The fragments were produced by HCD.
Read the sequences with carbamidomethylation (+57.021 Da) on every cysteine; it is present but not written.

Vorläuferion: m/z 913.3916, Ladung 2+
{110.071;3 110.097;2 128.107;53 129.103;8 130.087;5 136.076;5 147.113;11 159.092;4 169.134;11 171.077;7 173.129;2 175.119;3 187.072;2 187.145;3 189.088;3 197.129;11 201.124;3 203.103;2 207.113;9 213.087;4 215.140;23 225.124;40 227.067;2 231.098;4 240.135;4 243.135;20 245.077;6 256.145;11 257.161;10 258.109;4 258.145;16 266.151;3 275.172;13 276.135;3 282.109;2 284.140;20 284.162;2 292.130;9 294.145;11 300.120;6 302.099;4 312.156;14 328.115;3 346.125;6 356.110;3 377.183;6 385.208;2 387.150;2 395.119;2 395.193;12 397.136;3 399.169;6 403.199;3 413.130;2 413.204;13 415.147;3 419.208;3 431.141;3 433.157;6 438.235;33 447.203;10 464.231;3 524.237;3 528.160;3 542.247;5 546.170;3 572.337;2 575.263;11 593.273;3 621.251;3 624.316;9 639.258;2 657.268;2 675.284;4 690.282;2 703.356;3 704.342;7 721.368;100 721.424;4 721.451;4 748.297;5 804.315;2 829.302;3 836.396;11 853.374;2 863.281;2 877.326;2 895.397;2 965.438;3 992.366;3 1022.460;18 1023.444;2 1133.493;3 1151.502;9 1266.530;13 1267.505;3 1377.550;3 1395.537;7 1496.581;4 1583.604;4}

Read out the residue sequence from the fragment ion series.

Since the precursor at m/z 913.3916 has charge 2+, its neutral mass is 1824.769 Da.

From the C-terminus, the y series, with water plus one proton (19.018) as its origin:
y1 147.113: +128.095 = K
y2 275.172: +128.059 = Q
y3 438.235: +163.063 = Y
y4 624.316: +186.081 = W
y5 721.368: +97.052 = P
y6 836.396: +115.028 = D
y7 965.438: +129.042 = E
y8 1022.460: +57.022 = G
y9 1151.502: +129.042 = E
y10 1266.530: +115.028 = D
Remaining mass between the last y ion and MH+: 559.25 = a gap that this step does not resolve

b series, read from the N-terminus, starting from a proton (1.007):
b2 243.135: +242.128 = tentatively E + L/I, or K + N, order unknown
b? 675.284: +432.149 = a gap that this step does not resolve

Given the precursor mass, the b ion at 243.135 and the y ion at 1266.530 break bonds that are 317.12 apart: tentatively M + W, order unknown

Sequence with mass gaps: [242.128 Da][317.12 Da]DEGEDPWYQK.

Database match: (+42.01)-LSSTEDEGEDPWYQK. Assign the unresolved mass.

242.128 Da is (+42.01)-LS, whose residues add up to 242.127.
317.12 Da is STE, whose residues add up to 317.122.
Whole peptide: calculated 1824.769 Da, measured 1824.769.

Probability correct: 0.99
What each peak is: 147.113 y1 +K, 275.172 y2 +Q, 438.235 y3 +Y, 624.316 y4 +W, 721.368 y5 +P, 836.396 y6 +D, 965.438 y7 +E, 1022.460 y8 +G, 1151.502 y9 +E, 1266.530 y10 +D, 243.135 b2 +(+42.01)-LS, 675.284 b6, 129.103 y1-H2O, 130.087 y1-NH3, 257.161 y2-H2O, 258.145 y2-NH3, 704.342 y5-NH3, 1133.493 y9-H2O, 225.124 b2-H2O, 312.156 b3-H2O, 413.204 b4-H2O, 542.247 b5-H2O, 657.268 b6-H2O, 128.107 a1, 215.140 a2, 171.077 ST-H2O internal, 187.072 EG internal, 189.088 ST internal, 203.103 TE-CO internal, 213.087 DP internal, 227.067 ED-H2O internal, 231.098 TE internal, 245.077 ED internal, 256.145 PW-CO internal, 284.140 PW internal, 292.130 YQ internal, 302.099 DEG internal, 328.115 TED-H2O internal, 346.125 TED internal, 399.169 DPW internal, 431.141 EDEG internal, 433.157 STED internal, 447.203 PWY internal, 575.263 PWYQ internal, 136.076 imm Y, 159.092 imm W